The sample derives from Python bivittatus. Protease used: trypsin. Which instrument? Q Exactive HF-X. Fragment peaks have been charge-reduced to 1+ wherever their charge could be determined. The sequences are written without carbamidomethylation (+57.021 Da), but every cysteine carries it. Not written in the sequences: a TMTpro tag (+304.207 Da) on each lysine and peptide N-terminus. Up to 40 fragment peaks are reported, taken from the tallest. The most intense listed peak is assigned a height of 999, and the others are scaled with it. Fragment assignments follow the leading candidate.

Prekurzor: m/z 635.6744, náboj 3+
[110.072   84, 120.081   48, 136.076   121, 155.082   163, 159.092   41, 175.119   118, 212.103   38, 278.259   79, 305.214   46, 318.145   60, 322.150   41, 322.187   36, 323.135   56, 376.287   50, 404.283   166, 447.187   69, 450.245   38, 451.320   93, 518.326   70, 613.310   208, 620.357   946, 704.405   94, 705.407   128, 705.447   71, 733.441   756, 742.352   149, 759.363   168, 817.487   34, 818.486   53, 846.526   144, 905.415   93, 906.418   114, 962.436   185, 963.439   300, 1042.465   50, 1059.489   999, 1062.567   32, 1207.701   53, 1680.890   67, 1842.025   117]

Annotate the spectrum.
175.119 is y1 +R; 322.187 is y2 +F; 450.245 is y3 +Q; 613.310 is y4 +Y; 742.352 is y5 +E; 905.415 is y6 +Y; 962.436 is y7 +G; 1059.489 is y8 +P; 404.283 is b1 +V; 620.357 is b3 +TD; 733.441 is b4 +L; 846.526 is b5 +I; 1042.465 is y8-NH3; 376.287 is a1; 705.447 is a4; 155.082 is int. PG; 318.145 is int. PGY; 447.187 is int. PGYE; 120.081 is immonium F; 136.076 is immonium Y; 305.214 is cleaved tag

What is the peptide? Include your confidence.
VTDLIPGYEYQFR, probability 99%

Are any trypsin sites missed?
None.

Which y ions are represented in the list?
y1, y2, y3, y4, y5, y6, y7 and y8.